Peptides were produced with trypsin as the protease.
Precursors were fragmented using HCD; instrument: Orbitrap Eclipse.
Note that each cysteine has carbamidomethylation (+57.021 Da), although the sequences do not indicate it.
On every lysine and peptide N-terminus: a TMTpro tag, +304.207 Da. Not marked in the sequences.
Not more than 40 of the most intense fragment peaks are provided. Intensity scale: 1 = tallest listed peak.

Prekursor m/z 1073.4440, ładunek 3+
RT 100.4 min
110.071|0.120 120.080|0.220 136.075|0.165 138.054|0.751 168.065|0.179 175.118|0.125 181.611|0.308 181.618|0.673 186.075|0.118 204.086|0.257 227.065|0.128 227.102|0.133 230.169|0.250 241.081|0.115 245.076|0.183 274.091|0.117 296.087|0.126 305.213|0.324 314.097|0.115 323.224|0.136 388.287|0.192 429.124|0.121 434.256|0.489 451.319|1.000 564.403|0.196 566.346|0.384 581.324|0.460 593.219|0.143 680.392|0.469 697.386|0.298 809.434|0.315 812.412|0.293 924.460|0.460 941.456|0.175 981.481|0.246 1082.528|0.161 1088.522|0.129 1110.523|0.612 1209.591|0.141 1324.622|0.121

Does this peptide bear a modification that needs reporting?
Yes, phosphorylation on S11 and phosphorylation on S14.

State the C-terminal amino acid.
Lysine, written K.

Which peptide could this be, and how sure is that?
1. EFVEDGEVDES[Phospho]DIS[Phospho]DFEDMDK, 99%

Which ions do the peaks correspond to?
120.08 [imm. F], 227.07 [ED-H2O internal], 245.08 [ED internal], 305.21 [intact tag], 434.26 [b1], 451.32 [y1], 566.35 [y2], 581.32 [b2], 680.39 [b3], 697.39 [y3], 809.43 [b4], 812.41 [y4], 924.46 [b5], 941.46 [y5], 981.48 [b6], 1082.53 [a7], 1088.52 [y6], 1110.52 [b7], 1209.59 [b8], 1324.62 [b9]

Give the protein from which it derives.
Protein MAK16 homolog (MAK16, Q9BXY0), residues 219 to 239.

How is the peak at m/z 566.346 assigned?
m/z 566.346: y2, the last 2 residues (DK), charge 1+.